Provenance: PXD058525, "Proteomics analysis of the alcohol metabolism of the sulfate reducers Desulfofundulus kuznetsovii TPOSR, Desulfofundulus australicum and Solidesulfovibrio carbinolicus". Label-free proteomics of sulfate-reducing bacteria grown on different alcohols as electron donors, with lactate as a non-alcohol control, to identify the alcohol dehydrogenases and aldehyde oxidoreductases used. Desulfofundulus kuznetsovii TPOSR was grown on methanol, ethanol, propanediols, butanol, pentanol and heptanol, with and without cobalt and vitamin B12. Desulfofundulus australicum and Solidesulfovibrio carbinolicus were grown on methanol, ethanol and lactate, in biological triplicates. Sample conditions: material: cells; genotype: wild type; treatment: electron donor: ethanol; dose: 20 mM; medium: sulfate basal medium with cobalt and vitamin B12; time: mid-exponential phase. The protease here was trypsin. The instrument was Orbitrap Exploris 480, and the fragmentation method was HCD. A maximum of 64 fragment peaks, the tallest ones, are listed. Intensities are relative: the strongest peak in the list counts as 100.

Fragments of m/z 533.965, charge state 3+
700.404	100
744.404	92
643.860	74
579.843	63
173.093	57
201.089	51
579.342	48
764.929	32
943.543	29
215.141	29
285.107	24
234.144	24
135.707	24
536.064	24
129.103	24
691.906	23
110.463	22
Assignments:
- 129.103: y1-H2O
- 173.093: a2
- 201.089: b2
- 215.141: TL internal
- 579.342: y10++
- 579.843: y10++ isotope
- 643.860: y11++
- 700.404: y12++
- 744.404: y6
- 764.929: y13++
- 943.543: y8
Best candidate: AELETLAKPTRDQK, strong, 90%
Formula: C68H118N20O24
Calculated mass: 1598.8628 Da
Share of listed intensity explained: 81%
Bonds covered: 6 of 13
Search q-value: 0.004
Protein: Chaperonin GroEL (groL, A0A4V0YRB5)
Position in protein: 129-142
Observed mass: 1598.873 Da
Specificity: one end was not made by the enzyme